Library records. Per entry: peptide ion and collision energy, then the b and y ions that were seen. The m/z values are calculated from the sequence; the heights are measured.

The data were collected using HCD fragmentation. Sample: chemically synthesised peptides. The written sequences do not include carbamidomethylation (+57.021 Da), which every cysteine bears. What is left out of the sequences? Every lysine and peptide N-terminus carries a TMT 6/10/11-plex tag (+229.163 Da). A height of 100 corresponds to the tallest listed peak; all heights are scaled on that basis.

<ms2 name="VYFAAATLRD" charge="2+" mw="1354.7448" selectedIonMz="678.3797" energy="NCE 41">
<productMz>1066.613 1027.521 953.529 864.457 852.482 781.445 717.389 710.407 646.352 639.370 611.861 575.315 504.278 492.302 403.230 329.239 290.146 134.045</productMz>
<RelativeIntensity>6 67 22 32 52 98 23 100 16 65 7 12 9 56 12 76 20 1</RelativeIntensity>
<annotation>"b8" "y9" "b7" "y8" "b6" "b5" "y7" "b4" "y6" "b3" "b9++" "y5" "y4" "b2" "y3" "b1" "y2" "y1"</annotation>
</ms2>

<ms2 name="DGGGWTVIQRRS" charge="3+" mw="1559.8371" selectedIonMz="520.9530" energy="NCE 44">
<productMz>902.457 803.389 702.341 650.354 608.831 551.809 546.311 516.262 459.240 402.219 379.735 345.197 330.201 273.659 262.151 209.630 106.050</productMz>
<RelativeIntensity>3 19 32 2 22 2 2 100 29 12 3 23 1 1 14 1 1</RelativeIntensity>
<annotation>"b7" "b6" "b5" "b10++" "y11++" "y9++" "y4" "b4" "b3" "b2" "y6++" "b1" "y5++" "y4++" "y2" "y3++" "y1"</annotation>
</ms2>

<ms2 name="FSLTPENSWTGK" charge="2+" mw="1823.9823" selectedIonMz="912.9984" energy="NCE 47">
<productMz>1147.594 1018.541 921.499 807.456 720.424 678.402 577.355 534.345 464.271 433.297 377.239 376.276</productMz>
<RelativeIntensity>2 2 1 3 5 16 30 22 100 30 70 15</RelativeIntensity>
<annotation>"y8" "b7" "y6" "y5" "y4" "b4" "b3" "y3" "b2" "y2" "b1" "y1"</annotation>
</ms2>

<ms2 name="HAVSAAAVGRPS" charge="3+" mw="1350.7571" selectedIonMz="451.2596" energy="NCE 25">
<productMz>837.478 815.437 766.441 728.405 695.404 657.368 624.367 586.331 575.338 537.335 515.294 468.777 438.266 419.243 416.225 383.724 367.229 359.204 348.206 329.188 312.687 293.669 269.171 258.150 219.637 203.103</productMz>
<RelativeIntensity>11 22 12 11 16 44 14 86 5 28 80 2 36 35 94 100 11 3 82 5 55 7 29 12 7 5</RelativeIntensity>
<annotation>"b7" "y9" "b6" "y8" "b5" "y7" "b4" "y6" "b10++" "b3" "y5" "b8++" "b2" "b7++" "y4" "b6++" "b1" "y3" "b5++" "y7++" "b4++" "y6++" "b3++" "y5++" "b2++" "y2"</annotation>
</ms2>

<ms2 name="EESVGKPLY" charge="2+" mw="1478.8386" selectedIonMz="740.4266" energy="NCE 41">
<productMz>1121.640 992.598 806.497 731.377 674.356 649.890 593.348 575.287 544.821 488.255 392.218 359.213 295.165 182.081</productMz>
<RelativeIntensity>6 4 22 65 48 6 8 100 44 77 18 55 7 3</RelativeIntensity>
<annotation>"y8" "y7" "y5" "b5" "b4" "b8++" "b7++" "b3" "b6++" "b2" "y3" "b1" "y2" "y1"</annotation>
</ms2>

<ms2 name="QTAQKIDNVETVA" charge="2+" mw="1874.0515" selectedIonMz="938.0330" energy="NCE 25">
<productMz>1345.752 1243.741 1128.714 1015.630 893.509 843.975 793.451 728.930 679.396 658.372 632.325 622.374 564.861 530.314 459.276 358.229</productMz>
<RelativeIntensity>1 2 1 1 100 59 53 31 10 2 1 61 9 3 3 7</RelativeIntensity>
<annotation>"y10" "b7" "b6" "b5" "b12++" "b11++" "b10++" "b9++" "b8++" "b4" "y6" "b7++" "b6++" "b3" "b2" "b1"</annotation>
</ms2>